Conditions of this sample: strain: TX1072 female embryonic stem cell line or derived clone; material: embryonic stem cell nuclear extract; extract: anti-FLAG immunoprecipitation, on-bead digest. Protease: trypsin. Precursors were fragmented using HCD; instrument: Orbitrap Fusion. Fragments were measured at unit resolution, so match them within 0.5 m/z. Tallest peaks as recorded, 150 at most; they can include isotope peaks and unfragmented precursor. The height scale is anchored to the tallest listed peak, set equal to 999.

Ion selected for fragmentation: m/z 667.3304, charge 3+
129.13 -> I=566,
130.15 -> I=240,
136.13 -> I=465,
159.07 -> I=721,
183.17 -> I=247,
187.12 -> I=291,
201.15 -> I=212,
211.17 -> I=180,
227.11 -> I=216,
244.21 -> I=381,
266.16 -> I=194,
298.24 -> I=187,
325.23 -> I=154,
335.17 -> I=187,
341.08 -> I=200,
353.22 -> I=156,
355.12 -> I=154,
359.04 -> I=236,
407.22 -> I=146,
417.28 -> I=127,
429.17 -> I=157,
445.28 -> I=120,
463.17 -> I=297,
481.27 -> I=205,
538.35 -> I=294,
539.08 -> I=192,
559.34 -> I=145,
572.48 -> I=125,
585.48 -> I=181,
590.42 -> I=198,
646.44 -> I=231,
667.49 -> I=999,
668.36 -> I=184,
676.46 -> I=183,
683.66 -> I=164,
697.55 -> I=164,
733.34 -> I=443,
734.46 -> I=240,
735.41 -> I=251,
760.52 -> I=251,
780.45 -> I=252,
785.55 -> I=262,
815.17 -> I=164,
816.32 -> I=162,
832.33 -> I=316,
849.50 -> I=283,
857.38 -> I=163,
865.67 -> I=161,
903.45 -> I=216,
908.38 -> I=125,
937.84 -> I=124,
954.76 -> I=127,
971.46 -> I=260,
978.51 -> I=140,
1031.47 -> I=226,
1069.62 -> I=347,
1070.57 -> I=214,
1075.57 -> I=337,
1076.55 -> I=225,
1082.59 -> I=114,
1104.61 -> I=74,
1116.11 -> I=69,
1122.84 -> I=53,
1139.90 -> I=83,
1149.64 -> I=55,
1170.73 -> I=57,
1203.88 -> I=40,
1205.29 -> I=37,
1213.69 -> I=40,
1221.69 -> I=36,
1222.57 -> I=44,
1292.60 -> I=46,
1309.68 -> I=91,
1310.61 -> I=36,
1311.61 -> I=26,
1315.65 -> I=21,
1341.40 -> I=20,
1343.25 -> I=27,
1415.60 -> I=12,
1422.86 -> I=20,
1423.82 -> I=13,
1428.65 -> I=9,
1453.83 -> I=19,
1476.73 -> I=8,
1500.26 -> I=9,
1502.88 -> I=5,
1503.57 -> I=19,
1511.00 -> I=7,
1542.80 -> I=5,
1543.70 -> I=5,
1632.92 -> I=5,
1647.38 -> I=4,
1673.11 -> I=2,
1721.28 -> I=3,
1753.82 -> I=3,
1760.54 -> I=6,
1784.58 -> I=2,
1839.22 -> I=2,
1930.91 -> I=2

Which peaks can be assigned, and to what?
129.13: y(1)-18; 136.13: immonium Y; 244.21: y(2); 266.16: b(3); 325.23: a(4); 335.17: b(4)-18; 353.22: b(4); 463.17: b(9)^2+; 481.27: b(5); 538.35: y(9)^2+; 572.48: y(5); 735.41: y(6); 760.52: y(13)^2+; 849.50: y(7); 978.51: y(8); 1075.57: y(9); 1076.55: y(9) M+1; 1222.57: y(10); 1292.60: y(11)-17; 1309.68: y(11); 1310.61: y(11) M+1; 1422.86: y(12); 1423.82: y(12) M+1; 1428.65: b(13)

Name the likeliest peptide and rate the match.
[Gln->pyro-Glu]-QGPSQPLSFPENYQSLPK (99%)

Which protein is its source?
Pleckstrin homology domain-containing family A member 7 (Plekha7, Q3UIL6), residues 455 to 472.

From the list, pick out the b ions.
b3, b4, b5, b9 and b13.

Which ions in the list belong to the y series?
y2, y5, y6, y7, y8, y9, y10, y11, y12 and y13.